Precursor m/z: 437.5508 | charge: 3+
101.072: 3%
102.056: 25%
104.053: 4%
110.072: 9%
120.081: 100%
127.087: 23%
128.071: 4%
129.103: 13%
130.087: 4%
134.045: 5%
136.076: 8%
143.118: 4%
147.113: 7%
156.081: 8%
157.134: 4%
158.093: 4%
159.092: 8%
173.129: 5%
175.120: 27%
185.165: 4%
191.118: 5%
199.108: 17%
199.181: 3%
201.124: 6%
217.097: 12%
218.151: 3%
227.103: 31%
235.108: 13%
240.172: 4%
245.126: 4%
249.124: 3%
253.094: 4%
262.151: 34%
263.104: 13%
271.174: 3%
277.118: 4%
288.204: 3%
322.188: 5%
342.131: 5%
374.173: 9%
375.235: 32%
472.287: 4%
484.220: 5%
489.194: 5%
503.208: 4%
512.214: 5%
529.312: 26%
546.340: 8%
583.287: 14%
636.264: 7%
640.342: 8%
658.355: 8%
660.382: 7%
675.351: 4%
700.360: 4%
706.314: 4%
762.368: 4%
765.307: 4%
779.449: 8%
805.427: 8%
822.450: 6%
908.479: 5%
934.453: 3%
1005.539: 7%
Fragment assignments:
mz,ion
102.056,imm. E
120.081,imm. F
158.093,y1-NH3
173.129,internal-IS-CO
175.120,y1
199.108,internal-PE-CO
201.124,internal-IS
227.103,internal-PE
235.108,a2
245.126,y2-NH3
249.124,internal-EF-CO
262.151,y2
263.104,b2
277.118,internal-EF
342.131,internal-DPE
374.173,internal-PEF
375.235,y3
489.194,b4
529.312,y4-NH3
546.340,y4
636.264,b5
658.355,y5-NH3
765.307,b6
805.427,y6-NH3
822.450,y6
934.453,y7-NH3
Putative peptide: FDPEFEK(+43.01)ISR - 90%
Elemental formula: C59H87N15O19; Precursor mass error: +0.2 ppm; Cleavages seen: 7 of 9; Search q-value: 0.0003; Observed mass: 1309.631 Da

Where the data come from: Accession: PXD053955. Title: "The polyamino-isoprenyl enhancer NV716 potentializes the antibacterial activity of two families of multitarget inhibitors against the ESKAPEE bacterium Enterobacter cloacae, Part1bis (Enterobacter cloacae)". Derived from Enterobacter cloacae. Sample conditions: strain: ATCC 23355; material: cell lysate; extract: streptavidin enrichment of click-labelled proteins. The peptides come from proteins digested with trypsin. Instrument used: Q Exactive Plus. Charge deconvolution was applied to those fragments whose charge was readable.